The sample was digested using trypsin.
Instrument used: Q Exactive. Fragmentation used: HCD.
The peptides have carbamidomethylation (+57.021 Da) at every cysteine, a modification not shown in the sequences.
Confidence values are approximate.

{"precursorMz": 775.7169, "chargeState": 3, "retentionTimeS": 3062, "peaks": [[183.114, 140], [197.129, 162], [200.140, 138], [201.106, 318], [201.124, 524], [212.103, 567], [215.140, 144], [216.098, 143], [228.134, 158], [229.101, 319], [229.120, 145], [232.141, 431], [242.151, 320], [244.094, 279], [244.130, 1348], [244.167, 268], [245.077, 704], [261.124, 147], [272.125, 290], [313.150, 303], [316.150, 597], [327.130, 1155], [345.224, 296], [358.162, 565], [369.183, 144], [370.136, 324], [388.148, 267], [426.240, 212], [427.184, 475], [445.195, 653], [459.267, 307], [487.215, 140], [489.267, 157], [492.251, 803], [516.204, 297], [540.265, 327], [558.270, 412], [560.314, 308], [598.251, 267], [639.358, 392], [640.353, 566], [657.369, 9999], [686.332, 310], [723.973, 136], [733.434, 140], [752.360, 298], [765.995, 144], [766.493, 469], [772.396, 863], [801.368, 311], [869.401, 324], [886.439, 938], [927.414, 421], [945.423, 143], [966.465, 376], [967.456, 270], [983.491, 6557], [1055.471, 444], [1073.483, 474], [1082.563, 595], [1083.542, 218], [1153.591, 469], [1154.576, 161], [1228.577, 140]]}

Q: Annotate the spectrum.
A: 183.114 is b2-H2O; 197.129 is int. VP; 200.140 is int. QV-CO; 201.124 is b2; 212.103 is int. PN; 216.098 is int. SQ; 228.134 is int. QV; 229.120 is int. LD; 232.141 is y2; 242.151 is int. LQ; 244.094 is int. QD; 245.077 is int. DE; 313.150 is int. PTN; 316.150 is b3; 327.130 is int. PND; 345.224 is y3; 358.162 is int. LDE; 388.148 is int. QDGS; 427.184 is b4-H2O; 445.195 is b4; 459.267 is y4; 492.251 is y9^2; 540.265 is b5-H2O; 558.270 is b5; 560.314 is y5; 639.358 is y6-H2O; 640.353 is y6-NH3; 657.369 is y6; 686.332 is b6; 772.396 is y7; 801.368 is b7; 869.401 is y8-NH3; 886.439 is y8; 927.414 is b9-H2O; 945.423 is b9; 966.465 is y9-NH3; 983.491 is y9; 1055.471 is b10-H2O; 1073.483 is b10; 1082.563 is y10; 1153.591 is y11

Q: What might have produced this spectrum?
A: SLDELQDGSQVAVPNDPTNLGR
Chance of being right: 0.99

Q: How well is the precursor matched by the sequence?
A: The mass error is +1.9 ppm, as the calculated m/z is 775.7154.

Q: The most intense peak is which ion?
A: The signal at m/z 657.369 corresponds to y6, namely the last 6 residues (PTNLGR), charge 1+.

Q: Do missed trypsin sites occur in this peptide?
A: Missed sites: 0.